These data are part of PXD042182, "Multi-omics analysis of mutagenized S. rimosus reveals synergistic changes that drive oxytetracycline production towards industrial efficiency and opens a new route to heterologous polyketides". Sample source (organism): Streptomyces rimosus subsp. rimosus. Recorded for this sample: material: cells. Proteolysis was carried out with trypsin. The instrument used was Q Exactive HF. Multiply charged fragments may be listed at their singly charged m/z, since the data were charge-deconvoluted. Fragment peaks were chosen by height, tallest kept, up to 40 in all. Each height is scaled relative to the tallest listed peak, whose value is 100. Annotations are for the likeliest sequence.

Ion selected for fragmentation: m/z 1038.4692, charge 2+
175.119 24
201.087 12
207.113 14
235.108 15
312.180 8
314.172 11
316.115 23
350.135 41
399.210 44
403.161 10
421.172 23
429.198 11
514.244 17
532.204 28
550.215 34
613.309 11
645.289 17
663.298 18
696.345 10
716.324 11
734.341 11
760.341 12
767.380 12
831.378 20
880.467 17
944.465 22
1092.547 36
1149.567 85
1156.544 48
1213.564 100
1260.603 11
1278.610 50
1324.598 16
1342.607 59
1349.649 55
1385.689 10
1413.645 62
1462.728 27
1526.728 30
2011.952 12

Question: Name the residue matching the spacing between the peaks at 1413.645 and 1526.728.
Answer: Between the peaks lies a gap of 113.083, matching leucine or isoleucine (L/I), for which the residue mass is 113.084.

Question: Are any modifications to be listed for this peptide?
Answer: Yep: oxidation on M14.

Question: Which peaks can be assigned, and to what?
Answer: y(1) +R = 175.119, y(2) +H = 312.180, y(3) +S = 399.210, y(5) +VD = 613.309, y(6) +M[+15.9949] = 760.341, y(7) +A = 831.378, y(8) +L = 944.465, y(10) +PD = 1156.544, y(11) +G = 1213.564, y(12) +E = 1342.607, y(13) +A = 1413.645, y(14) +L = 1526.728, b(2) +SF = 235.108, b(3) +D = 350.135, b(4) +A = 421.172, b(5) +E = 550.215, b(6) +L = 663.298, b(7) +A = 734.341, y(6)-CH4SO = 696.345, y(7)-CH4SO = 767.380, y(8)-CH4SO = 880.467, y(10)-CH4SO = 1092.547, y(11)-CH4SO = 1149.567, y(12)-CH4SO = 1278.610, y(12)-H2O = 1324.598, y(13)-CH4SO = 1349.649, y(14)-CH4SO = 1462.728, b(4)-H2O = 403.161, b(5)-H2O = 532.204, b(6)-H2O = 645.289, b(7)-H2O = 716.324, a(2) = 207.113, internal AE = 201.087, internal AEL = 314.172, internal DAE = 316.115, internal DAEL = 429.198

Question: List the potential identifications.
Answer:
1. SFDAELAEGPDLAM[+15.9949]VDSHR, probability 99%

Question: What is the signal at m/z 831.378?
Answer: m/z 831.378 corresponds to y(7), i.e. the last 7 residues (AMVDSHR), charge 1+.

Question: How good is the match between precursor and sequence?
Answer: The m/z calculates to 1038.4706, so the error is -1.3 ppm.